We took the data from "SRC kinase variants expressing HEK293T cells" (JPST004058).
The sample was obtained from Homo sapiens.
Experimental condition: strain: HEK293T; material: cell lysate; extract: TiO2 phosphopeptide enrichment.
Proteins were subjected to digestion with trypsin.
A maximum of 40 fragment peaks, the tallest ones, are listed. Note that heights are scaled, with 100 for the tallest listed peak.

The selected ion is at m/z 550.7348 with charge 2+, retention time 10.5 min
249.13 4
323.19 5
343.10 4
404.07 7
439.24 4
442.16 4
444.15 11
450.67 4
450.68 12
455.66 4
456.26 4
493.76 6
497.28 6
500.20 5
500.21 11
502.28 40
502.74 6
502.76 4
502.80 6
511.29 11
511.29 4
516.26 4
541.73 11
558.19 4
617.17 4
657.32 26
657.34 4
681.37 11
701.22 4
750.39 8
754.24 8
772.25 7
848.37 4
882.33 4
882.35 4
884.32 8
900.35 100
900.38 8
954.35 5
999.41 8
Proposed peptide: TVY(+79.97)C(+57.02)NVHK
Reliability: high, 99%
PTMs: phosphorylation on Y3 and carbamidomethylation on C4 | Formula: C44H70N13O16PS | Monoisotopic mass: 1099.4522 Da | Cleavages seen: 5 of 7 | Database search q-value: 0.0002 | Species: Homo sapiens | Neutral mass: 1099.455 Da | Residues the ladder does not order: N5-H7
Explained peaks: 404.07 is internal-Y(+79.97)C(+57.02), 442.16 is y6-17^2+, 444.15 is b3, 450.68 is y6^2+, 497.28 is y4, 500.21 is y7^2+, 541.73 is p-18^2+, 657.32 is y5, 900.35 is y6, 954.35 is b7, 999.41 is y7